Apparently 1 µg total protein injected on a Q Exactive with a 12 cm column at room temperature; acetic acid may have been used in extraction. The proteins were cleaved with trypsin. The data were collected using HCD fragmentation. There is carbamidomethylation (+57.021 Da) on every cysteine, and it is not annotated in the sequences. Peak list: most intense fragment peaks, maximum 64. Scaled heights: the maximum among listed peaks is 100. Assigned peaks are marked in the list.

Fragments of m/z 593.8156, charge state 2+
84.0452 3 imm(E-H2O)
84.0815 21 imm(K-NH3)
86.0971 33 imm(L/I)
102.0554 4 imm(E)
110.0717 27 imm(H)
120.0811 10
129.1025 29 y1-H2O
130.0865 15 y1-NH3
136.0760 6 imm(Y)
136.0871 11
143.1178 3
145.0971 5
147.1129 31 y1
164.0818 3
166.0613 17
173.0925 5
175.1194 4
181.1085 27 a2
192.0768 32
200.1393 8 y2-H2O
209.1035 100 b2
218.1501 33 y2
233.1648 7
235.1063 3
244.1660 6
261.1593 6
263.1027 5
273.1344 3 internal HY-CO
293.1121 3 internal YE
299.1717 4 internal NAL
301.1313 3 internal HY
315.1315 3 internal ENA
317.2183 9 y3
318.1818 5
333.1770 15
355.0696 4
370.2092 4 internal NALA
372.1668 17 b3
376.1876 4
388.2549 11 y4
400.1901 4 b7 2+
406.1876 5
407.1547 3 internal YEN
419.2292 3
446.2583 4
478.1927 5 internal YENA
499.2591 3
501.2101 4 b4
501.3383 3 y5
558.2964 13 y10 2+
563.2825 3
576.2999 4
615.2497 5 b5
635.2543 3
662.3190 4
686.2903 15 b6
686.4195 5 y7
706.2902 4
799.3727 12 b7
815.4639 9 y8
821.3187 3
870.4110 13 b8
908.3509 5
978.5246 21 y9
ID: AHYENALAVAK (prob. 0.99)
Mods: none | Monoisotopic mass: 1185.6142 Da | Error: +2.0 ppm | Observed mass: 1185.617 Da | Residues the ladder does not order: none